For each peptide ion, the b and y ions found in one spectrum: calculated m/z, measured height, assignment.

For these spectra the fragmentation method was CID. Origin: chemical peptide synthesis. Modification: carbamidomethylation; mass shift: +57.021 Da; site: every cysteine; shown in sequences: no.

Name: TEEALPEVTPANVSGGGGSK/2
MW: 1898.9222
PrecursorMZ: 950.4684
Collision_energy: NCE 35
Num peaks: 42
291.166 1 y(3)
348.188 1 y(4)
360.140 2 b(3)
405.209 1 y(5)
417.209 1 y(10)^2+
431.177 4 b(4)
462.231 1 y(6)
465.736 1 y(11)^2+
516.259 4 y(12)^2+
544.261 13 b(5)
549.263 3 y(7)
630.315 1 y(14)^2+
641.314 1 b(6)
648.331 1 y(8)
678.841 13 y(15)^2+
735.383 5 y(16)^2+
762.374 1 y(9)
770.357 2 b(7)
770.902 2 y(17)^2+
833.411 1 y(10)
835.423 2 y(18)^2+
869.425 11 b(8)
899.945 1 y(19)^2+
930.464 27 y(11)
970.473 6 b(9)
1031.512 28 y(12)
1067.526 1 b(10)
1130.580 4 y(13)
1138.563 1 b(11)
1252.606 1 b(12)
1259.623 2 y(14)
1351.674 2 b(13)
1356.675 100 y(15)
1438.706 1 b(14)
1469.759 2 y(16)
1495.728 1 b(15)
1540.797 1 y(17)
1552.749 1 b(16)
1609.770 1 b(17)
1666.792 1 b(18)
1669.839 1 y(18)
1753.824 1 b(19)

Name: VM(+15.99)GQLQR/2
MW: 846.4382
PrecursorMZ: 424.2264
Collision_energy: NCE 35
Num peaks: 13
175.119 8 y(1)
247.111 16 b(2)
301.174 1 y(5)^2+
303.178 9 y(2)
304.133 2 b(3)
374.692 37 y(6)^2+
416.262 34 y(3)
432.191 2 b(4)
544.320 3 y(4)
545.275 5 b(5)
601.342 100 y(5)
673.334 5 b(6)
748.377 8 y(6)

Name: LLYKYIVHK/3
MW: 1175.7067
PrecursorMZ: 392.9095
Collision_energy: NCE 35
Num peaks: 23
142.589 1 y(2)^2+
147.113 1 y(1)
192.124 1 y(3)^2+
227.175 12 b(2)
259.670 1 b(4)^2+
284.172 1 y(2)
330.197 1 y(5)^2+
341.202 1 b(5)^2+
383.240 5 y(3)
390.239 1 b(3)
397.744 1 b(6)^2+
447.278 1 b(7)^2+
475.777 100 y(7)^2+
496.324 1 y(4)
515.808 2 b(8)^2+
518.334 1 b(4)
532.319 18 y(8)^2+
659.388 3 y(5)
681.397 1 b(5)
787.482 1 y(6)
794.481 1 b(6)
893.549 1 b(7)
950.546 1 y(7)

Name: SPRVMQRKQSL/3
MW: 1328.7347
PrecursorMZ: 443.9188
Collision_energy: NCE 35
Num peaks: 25
132.102 6 y(1)
171.100 1 b(3)^2+
185.092 3 b(2)
219.134 20 y(2)
286.155 7 b(5)^2+
316.198 2 y(5)^2+
341.193 8 b(3)
347.193 7 y(3)
350.184 5 b(6)^2+
380.227 6 y(6)^2+
428.235 100 b(7)^2+
440.262 1 b(4)
445.747 1 y(7)^2+
475.287 8 y(4)
492.282 88 b(8)^2+
495.282 7 y(8)^2+
556.311 89 b(9)^2+
571.302 9 b(5)
573.332 6 y(9)^2+
599.827 54 b(10)^2+
621.859 7 y(10)^2+
631.389 3 y(5)
699.361 1 b(6)
759.447 1 y(6)
855.462 1 b(7)

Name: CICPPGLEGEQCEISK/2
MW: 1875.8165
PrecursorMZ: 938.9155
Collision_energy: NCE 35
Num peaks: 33
274.122 2 b(2)
347.229 1 y(3)
434.153 27 b(3)
475.716 1 y(8)^2+
476.271 1 y(4)
531.205 1 b(4)
596.779 1 y(10)^2+
625.290 1 y(11)^2+
628.258 1 b(5)
636.302 4 y(5)
673.816 4 y(12)^2+
685.280 2 b(6)
722.343 66 y(13)^2+
764.361 4 y(6)
798.364 11 b(7)
802.358 81 y(14)^2+
858.900 1 y(15)^2+
893.403 2 y(7)
927.406 7 b(8)
950.425 15 y(8)
984.428 1 b(9)
1079.467 16 y(9)
1113.470 3 b(10)
1192.551 3 y(10)
1241.529 3 b(11)
1249.573 4 y(11)
1346.626 12 y(12)
1401.560 1 b(12)
1443.678 100 y(13)
1530.602 2 b(13)
1603.709 10 y(14)
1643.686 6 b(14)
1730.718 2 b(15)

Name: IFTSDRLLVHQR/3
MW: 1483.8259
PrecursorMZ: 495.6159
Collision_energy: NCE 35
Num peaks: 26
175.119 1 y(1)
220.622 1 y(3)^2+
261.160 6 b(2)
270.156 1 y(4)^2+
303.178 1 y(2)
360.687 1 b(6)^2+
362.207 1 b(3)
383.240 1 y(6)^2+
417.229 1 b(7)^2+
440.236 4 y(3)
449.239 1 b(4)
461.291 4 y(7)^2+
518.804 1 y(8)^2+
539.305 3 y(4)
562.320 5 y(9)^2+
564.266 1 b(5)
591.835 1 b(10)^2+
612.844 100 y(10)^2+
652.389 1 y(5)
655.864 1 b(11)^2+
686.378 25 y(11)^2+
720.367 1 b(6)
765.473 1 y(6)
833.452 1 b(7)
946.536 1 b(8)
1045.604 1 b(9)

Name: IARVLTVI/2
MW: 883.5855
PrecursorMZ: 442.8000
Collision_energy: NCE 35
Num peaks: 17
132.102 12 y(1)
185.128 8 b(2)
220.653 1 b(4)^2+
231.170 33 y(2)
277.195 1 b(5)^2+
327.719 6 b(6)^2+
332.218 27 y(3)
341.230 11 b(3)
350.739 1 y(6)^2+
377.253 54 b(7)^2+
386.258 67 y(7)^2+
544.370 4 y(5)
553.382 56 b(5)
654.430 62 b(6)
700.472 11 y(6)
753.498 100 b(7)
771.509 10 y(7)

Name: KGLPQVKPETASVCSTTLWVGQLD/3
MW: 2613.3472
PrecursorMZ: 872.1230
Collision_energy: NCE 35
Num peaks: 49
247.129 1 y(2)
262.663 1 b(5)^2+
299.208 3 b(3)
312.197 1 b(6)^2+
375.187 1 y(3)
376.245 1 b(7)^2+
396.261 1 b(4)
432.209 6 y(4)
489.293 1 b(9)^2+
524.319 1 b(5)
531.277 15 y(5)
575.335 3 b(11)^2+
618.851 2 b(12)^2+
623.388 7 b(6)
668.385 15 b(13)^2+
717.357 33 y(6)
748.401 15 b(14)^2+
751.482 4 b(7)
791.917 6 b(15)^2+
830.441 9 y(7)
842.440 16 b(16)^2+
848.535 2 b(8)
892.964 12 b(17)^2+
931.488 7 y(8)
949.506 90 b(18)^2+
977.578 1 b(9)
996.491 1 y(18)^2+
1032.536 3 y(9)
1042.546 87 b(19)^2+
1046.025 1 y(19)^2+
1078.625 2 b(10)
1092.080 100 b(20)^2+
1110.054 1 y(20)^2+
1119.568 4 y(10)
1120.591 15 b(21)^2+
1149.663 1 b(11)
1158.581 2 y(21)^2+
1184.620 69 b(22)^2+
1236.695 1 b(12)
1243.633 1 y(23)^2+
1279.599 6 y(11)
1335.763 1 b(13)
1378.667 1 y(12)
1465.699 1 y(13)
1495.794 1 b(14)
1536.736 1 y(14)
1582.826 1 b(15)
1637.784 1 y(15)
1863.879 1 y(17)

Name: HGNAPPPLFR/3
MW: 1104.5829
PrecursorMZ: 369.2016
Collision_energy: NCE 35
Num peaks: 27
155.069 1 b(3)^2+
175.119 2 y(1)
190.587 1 b(4)^2+
195.088 2 b(2)
218.139 1 y(3)^2+
239.114 79 b(5)^2+
266.666 2 y(4)^2+
287.640 62 b(6)^2+
309.131 2 b(3)
315.192 19 y(5)^2+
322.187 3 y(2)
336.167 7 b(7)^2+
363.719 21 y(6)^2+
380.168 58 b(4)
392.709 2 b(8)^2+
399.237 2 y(7)^2+
435.271 6 y(3)
456.259 1 y(8)^2+
466.243 2 b(9)^2+
477.220 33 b(5)
484.769 1 y(9)^2+
532.324 100 y(4)
574.273 1 b(6)
629.377 34 y(5)
671.326 1 b(7)
726.430 1 y(6)
784.410 1 b(8)

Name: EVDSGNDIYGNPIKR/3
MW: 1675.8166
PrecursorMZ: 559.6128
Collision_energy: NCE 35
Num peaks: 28
175.119 2 y(1)
229.118 2 b(2)
257.179 2 y(4)^2+
303.214 1 y(2)
314.200 1 y(5)^2+
342.711 8 y(6)^2+
344.145 1 b(3)
416.298 1 y(3)
424.243 14 y(7)^2+
431.177 1 b(4)
480.785 7 y(8)^2+
488.199 1 b(5)
513.351 1 y(4)
538.298 9 y(9)^2+
595.320 12 y(10)^2+
602.242 1 b(6)
623.831 68 y(11)^2+
627.394 1 y(5)
667.347 91 y(12)^2+
684.415 1 y(6)
717.269 4 b(7)
724.860 100 y(13)^2+
751.860 1 b(14)^2+
774.394 1 y(14)^2+
830.353 1 b(8)
847.478 1 y(7)
960.562 1 y(8)
1050.438 1 b(10)

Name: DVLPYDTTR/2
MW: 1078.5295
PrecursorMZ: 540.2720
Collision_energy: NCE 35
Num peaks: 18
175.119 1 y(1)
215.103 25 b(2)
276.167 1 y(2)
328.156 30 y(5)^2+
328.187 30 b(3)
376.682 20 y(6)^2+
377.214 4 y(3)
425.239 1 b(4)
433.224 50 y(7)^2+
482.759 1 y(8)^2+
492.241 1 y(4)
588.303 1 b(5)
655.305 2 y(5)
703.330 1 b(6)
752.357 100 y(6)
804.377 1 b(7)
865.441 19 y(7)
905.425 1 b(8)

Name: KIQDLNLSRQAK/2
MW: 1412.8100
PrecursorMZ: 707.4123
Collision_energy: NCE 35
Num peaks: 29
218.150 1 y(2)
242.186 2 b(2)
346.208 2 y(3)
370.245 3 b(3)
413.245 1 b(7)^2+
456.761 1 b(8)^2+
465.280 2 y(8)^2+
485.272 19 b(4)
502.310 5 y(4)
522.793 1 y(9)^2+
534.812 2 b(9)^2+
586.823 21 y(10)^2+
589.342 12 y(5)
598.356 10 b(5)
598.841 10 b(10)^2+
634.359 31 b(11)^2+
643.365 100 y(11)^2+
702.426 2 y(6)
712.399 1 b(6)
816.469 16 y(7)
825.483 4 b(7)
912.515 6 b(8)
929.553 40 y(8)
1044.580 17 y(9)
1068.616 6 b(9)
1172.638 11 y(10)
1196.675 3 b(10)
1267.712 5 b(11)
1285.722 3 y(11)

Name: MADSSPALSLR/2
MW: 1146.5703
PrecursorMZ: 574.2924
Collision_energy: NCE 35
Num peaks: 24
175.119 4 y(1)
203.085 10 b(2)
280.182 1 y(5)^2+
288.203 5 y(2)
318.112 11 b(3)
328.708 1 y(6)^2+
372.224 1 y(7)^2+
375.235 18 y(3)
405.144 9 b(4)
473.254 2 y(9)^2+
488.319 4 y(4)
492.176 29 b(5)
508.772 4 y(10)^2+
559.356 3 y(5)
589.229 1 b(6)
656.409 100 y(6)
660.266 2 b(7)
743.441 24 y(7)
773.350 9 b(8)
830.473 19 y(8)
860.382 2 b(9)
945.500 43 y(9)
973.466 2 b(10)
1016.537 9 y(10)